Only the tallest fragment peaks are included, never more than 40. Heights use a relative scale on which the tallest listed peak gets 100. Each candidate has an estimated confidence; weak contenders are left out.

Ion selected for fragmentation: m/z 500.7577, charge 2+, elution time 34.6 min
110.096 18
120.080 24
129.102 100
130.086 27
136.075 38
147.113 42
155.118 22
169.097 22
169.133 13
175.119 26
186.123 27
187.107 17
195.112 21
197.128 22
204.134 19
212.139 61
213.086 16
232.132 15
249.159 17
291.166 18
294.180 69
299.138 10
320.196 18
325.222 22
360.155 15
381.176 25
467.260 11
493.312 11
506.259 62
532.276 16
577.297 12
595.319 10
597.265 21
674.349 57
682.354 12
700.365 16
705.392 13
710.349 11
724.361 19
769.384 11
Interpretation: (ac)-NGLPAPDFK, 0.99
Molecular formula: C46H69N11O14
Theoretical neutral mass: 999.5025 Da
Mass error: -1.7 ppm
Explained intensity: 43%
Taxon: Homo sapiens
Neutral mass: 999.501 Da
Interpreted peaks: 120.080 = imm. F; 129.102 = y1-H2O; 130.086 = y1-NH3; 147.113 = y1; 294.180 = y2; 360.155 = PDF internal; 381.176 = PAPD internal; 506.259 = y4; 577.297 = y5; 674.349 = y6

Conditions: The biological source of the sample is Homo sapiens. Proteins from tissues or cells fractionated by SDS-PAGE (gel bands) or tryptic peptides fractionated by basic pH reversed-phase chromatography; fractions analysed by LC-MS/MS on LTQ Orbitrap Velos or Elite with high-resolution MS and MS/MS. Experimental condition: clinical group: histologically normal; time: adult; material: ovary; extract: SDS-PAGE gel protein fractionation; method: gel fractionation, LTQ Orbitrap Elite; fraction: 22. Proteins were cut into peptides with trypsin. Precursors were fragmented using HCD.